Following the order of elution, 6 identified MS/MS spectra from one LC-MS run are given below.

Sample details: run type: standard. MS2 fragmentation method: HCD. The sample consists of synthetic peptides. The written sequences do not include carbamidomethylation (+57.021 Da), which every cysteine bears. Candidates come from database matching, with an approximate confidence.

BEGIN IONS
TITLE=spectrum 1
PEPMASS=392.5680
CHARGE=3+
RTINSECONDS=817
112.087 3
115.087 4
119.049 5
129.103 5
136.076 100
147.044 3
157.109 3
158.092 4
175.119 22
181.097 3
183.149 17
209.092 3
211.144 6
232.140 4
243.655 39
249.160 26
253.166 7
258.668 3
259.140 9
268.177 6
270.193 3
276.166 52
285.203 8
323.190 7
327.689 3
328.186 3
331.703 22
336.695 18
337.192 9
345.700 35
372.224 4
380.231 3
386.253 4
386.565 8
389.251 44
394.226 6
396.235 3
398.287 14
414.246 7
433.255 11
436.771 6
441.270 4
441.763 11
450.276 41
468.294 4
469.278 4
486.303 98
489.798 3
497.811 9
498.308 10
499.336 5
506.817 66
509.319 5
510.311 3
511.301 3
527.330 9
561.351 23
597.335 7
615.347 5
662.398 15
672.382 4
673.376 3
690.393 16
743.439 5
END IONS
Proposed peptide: YIRKEPITR (0.99)
PTMs: none | Precursor mass error: -0.1 ppm
Peak labels:
* 175.119 = y(1)
* 276.166 = y(2)
* 389.251 = y(3)
* 486.303 = y(4)
* 243.655 = y(4)++
* 615.347 = y(5)
* 743.439 = y(6)
* 372.224 = y(6)++
* 450.276 = y(7)++
* 506.817 = y(8)++
* 433.255 = b(3)
* 561.351 = b(4)
* 690.393 = b(5)
* 345.700 = b(5)++
* 394.226 = b(6)++
* 157.109 = y(1)-H2O
* 158.092 = y(1)-NH3
* 468.294 = y(4)-H2O
* 469.278 = y(4)-NH3
* 597.335 = y(5)-H2O
* 441.270 = y(7)-H2O++
* 497.811 = y(8)-H2O++
* 498.308 = y(8)-NH3++
* 672.382 = b(5)-H2O
* 336.695 = b(5)-H2O++
* 441.763 = b(7)-H2O++
* 249.160 = a(2)
* 662.398 = a(5)
* 386.565 = parent-H2O+++
* 183.149 = int(PI-CO)
* 211.144 = int(PI)
* 270.193 = int(IR)
* 285.203 = int(RK)
* 396.235 = int(RKE-H2O)
* 398.287 = int(IRK)
* 414.246 = int(RKE)
* 511.301 = int(RKEP)
* 527.330 = int(IRKE)
* 112.087 = immonium R-NH3
* 136.076 = immonium Y

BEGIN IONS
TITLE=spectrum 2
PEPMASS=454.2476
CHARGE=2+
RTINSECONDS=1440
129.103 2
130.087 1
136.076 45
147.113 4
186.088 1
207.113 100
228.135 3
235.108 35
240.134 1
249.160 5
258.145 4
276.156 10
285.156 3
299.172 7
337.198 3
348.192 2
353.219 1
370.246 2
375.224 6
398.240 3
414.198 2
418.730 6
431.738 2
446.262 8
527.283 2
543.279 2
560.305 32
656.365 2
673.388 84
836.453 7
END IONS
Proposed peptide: AYLNAVEK (0.99)
PTMs: none | Precursor mass error: -0.5 ppm
Peak labels:
* 147.113 = y(1)
* 276.156 = y(2)
* 375.224 = y(3)
* 446.262 = y(4)
* 560.305 = y(5)
* 673.388 = y(6)
* 337.198 = y(6)++
* 836.453 = y(7)
* 418.730 = y(7)++
* 235.108 = b(2)
* 348.192 = b(3)
* 129.103 = y(1)-H2O
* 130.087 = y(1)-NH3
* 258.145 = y(2)-H2O
* 543.279 = y(5)-NH3
* 656.365 = y(6)-NH3
* 207.113 = a(2)
* 186.088 = int(NA)
* 228.135 = int(LN)
* 285.156 = int(NAV)
* 299.172 = int(LNA)
* 398.240 = int(LNAV)
* 414.198 = int(NAVE)
* 136.076 = immonium Y

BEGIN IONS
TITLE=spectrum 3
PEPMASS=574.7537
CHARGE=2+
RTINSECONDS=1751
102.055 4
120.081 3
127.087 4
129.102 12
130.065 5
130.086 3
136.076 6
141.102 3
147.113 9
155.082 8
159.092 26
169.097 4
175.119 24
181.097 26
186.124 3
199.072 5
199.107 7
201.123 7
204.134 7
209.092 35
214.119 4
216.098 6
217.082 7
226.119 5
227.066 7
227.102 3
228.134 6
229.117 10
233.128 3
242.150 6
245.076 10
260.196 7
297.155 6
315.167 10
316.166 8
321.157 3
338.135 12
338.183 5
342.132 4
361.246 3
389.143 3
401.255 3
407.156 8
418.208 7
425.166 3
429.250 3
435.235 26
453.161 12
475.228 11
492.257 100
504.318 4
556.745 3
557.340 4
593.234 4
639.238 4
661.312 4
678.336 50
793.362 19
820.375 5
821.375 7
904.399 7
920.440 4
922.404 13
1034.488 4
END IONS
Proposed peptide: EPEDWGPYR (0.99)
PTMs: none | Precursor mass error: -0.5 ppm
Peak labels:
* 175.119 = y(1)
* 338.183 = y(2)
* 435.235 = y(3)
* 492.257 = y(4)
* 678.336 = y(5)
* 793.362 = y(6)
* 922.404 = y(7)
* 227.102 = b(2)
* 321.157 = y(2)-NH3
* 418.208 = y(3)-NH3
* 475.228 = y(4)-NH3
* 661.312 = y(5)-NH3
* 904.399 = y(7)-H2O
* 209.092 = b(2)-H2O
* 338.135 = b(3)-H2O
* 453.161 = b(4)-H2O
* 639.238 = b(5)-H2O
* 102.055 = a(1)
* 199.107 = a(2)
* 127.087 = int(GP-CO)
* 155.082 = int(GP)
* 217.082 = int(ED-CO)
* 227.066 = int(ED-H2O)
* 245.076 = int(ED)
* 342.132 = int(PED)
* 136.076 = immonium Y
* 159.092 = immonium W

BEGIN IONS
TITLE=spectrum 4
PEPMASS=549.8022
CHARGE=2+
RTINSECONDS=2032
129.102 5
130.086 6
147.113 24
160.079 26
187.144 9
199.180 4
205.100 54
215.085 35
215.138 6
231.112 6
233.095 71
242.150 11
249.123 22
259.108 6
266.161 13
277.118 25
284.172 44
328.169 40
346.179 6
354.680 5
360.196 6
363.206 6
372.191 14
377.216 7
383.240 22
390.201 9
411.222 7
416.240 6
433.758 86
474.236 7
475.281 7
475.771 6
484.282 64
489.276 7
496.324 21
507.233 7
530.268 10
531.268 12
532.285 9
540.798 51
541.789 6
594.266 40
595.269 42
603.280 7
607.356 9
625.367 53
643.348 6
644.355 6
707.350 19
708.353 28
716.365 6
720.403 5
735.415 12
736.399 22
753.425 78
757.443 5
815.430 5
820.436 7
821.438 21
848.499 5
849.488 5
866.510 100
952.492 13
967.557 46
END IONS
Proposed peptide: MTLQELVHK (0.99)
PTMs: none | Precursor mass error: -0.4 ppm
Peak labels:
* 147.113 = y(1)
* 284.172 = y(2)
* 383.240 = y(3)
* 496.324 = y(4)
* 625.367 = y(5)
* 753.425 = y(6)
* 377.216 = y(6)++
* 866.510 = y(7)
* 433.758 = y(7)++
* 967.557 = y(8)
* 484.282 = y(8)++
* 233.095 = b(2)
* 346.179 = b(3)
* 474.236 = b(4)
* 603.280 = b(5)
* 716.365 = b(6)
* 815.430 = b(7)
* 952.492 = b(8)
* 129.102 = y(1)-H2O
* 130.086 = y(1)-NH3
* 266.161 = y(2)-H2O
* 607.356 = y(5)-H2O
* 735.415 = y(6)-H2O
* 736.399 = y(6)-NH3
* 848.499 = y(7)-H2O
* 849.488 = y(7)-NH3
* 475.281 = y(8)-H2O++
* 475.771 = y(8)-NH3++
* 215.085 = b(2)-H2O
* 328.169 = b(3)-H2O
* 205.100 = a(2)
* 540.798 = parent-H2O++
* 187.144 = int(TL-CO)
* 215.138 = int(TL)
* 242.150 = int(LQ)

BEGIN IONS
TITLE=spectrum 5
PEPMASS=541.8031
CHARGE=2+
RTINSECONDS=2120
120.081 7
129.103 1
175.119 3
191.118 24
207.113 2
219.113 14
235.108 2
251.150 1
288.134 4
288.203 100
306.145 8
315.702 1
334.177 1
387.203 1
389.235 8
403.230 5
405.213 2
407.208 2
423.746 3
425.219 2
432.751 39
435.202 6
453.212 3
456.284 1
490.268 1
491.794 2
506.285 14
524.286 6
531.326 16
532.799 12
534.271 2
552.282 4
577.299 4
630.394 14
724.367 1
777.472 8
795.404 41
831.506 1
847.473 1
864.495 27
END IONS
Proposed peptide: AFSFVKDLR (0.99)
PTMs: none | Precursor mass error: -0.4 ppm
Peak labels:
* 175.119 = y(1)
* 288.203 = y(2)
* 403.230 = y(3)
* 531.326 = y(4)
* 630.394 = y(5)
* 315.702 = y(5)++
* 389.235 = y(6)++
* 864.495 = y(7)
* 432.751 = y(7)++
* 506.285 = y(8)++
* 219.113 = b(2)
* 306.145 = b(3)
* 453.212 = b(4)
* 552.282 = b(5)
* 795.404 = b(7)
* 847.473 = y(7)-NH3
* 423.746 = y(7)-H2O++
* 288.134 = b(3)-H2O
* 435.202 = b(4)-H2O
* 534.271 = b(5)-H2O
* 191.118 = a(2)
* 425.219 = a(4)
* 524.286 = a(5)
* 532.799 = parent-H2O++
* 207.113 = int(FS-CO)
* 235.108 = int(FS)
* 334.177 = int(SFV)
* 456.284 = int(VKDL)
* 490.268 = int(FVKD)
* 120.081 = immonium F

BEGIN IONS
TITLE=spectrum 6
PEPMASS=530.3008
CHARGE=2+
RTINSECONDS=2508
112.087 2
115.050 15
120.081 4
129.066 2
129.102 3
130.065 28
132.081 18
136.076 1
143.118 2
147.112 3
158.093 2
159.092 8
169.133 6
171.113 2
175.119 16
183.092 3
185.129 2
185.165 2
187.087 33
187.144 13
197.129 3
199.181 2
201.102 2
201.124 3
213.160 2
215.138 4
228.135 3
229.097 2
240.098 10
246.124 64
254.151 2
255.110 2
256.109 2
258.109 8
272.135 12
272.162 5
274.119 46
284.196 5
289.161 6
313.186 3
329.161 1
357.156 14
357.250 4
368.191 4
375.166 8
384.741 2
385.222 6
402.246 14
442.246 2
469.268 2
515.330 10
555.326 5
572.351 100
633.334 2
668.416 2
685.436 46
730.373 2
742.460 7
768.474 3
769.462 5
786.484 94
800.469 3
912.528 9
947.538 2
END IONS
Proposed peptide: SWTIGIINR (0.99)
PTMs: none | Precursor mass error: -0.2 ppm
Peak labels:
* 175.119 = y(1)
* 289.161 = y(2)
* 402.246 = y(3)
* 515.330 = y(4)
* 572.351 = y(5)
* 685.436 = y(6)
* 786.484 = y(7)
* 274.119 = b(2)
* 375.166 = b(3)
* 158.093 = y(1)-NH3
* 272.135 = y(2)-NH3
* 385.222 = y(3)-NH3
* 555.326 = y(5)-NH3
* 768.474 = y(7)-H2O
* 769.462 = y(7)-NH3
* 384.741 = y(7)-H2O++
* 256.109 = b(2)-H2O
* 357.156 = b(3)-H2O
* 246.124 = a(2)
* 143.118 = int(IG-CO)
* 171.113 = int(IG)
* 187.144 = int(TI-CO)
* 197.129 = int(TI-H2O)
* 215.138 = int(TI)
* 228.135 = int(IN)
* 254.151 = int(TIG-H2O)
* 272.162 = int(TIG)
* 284.196 = int(IGI)
* 112.087 = immonium R-NH3
* 159.092 = immonium W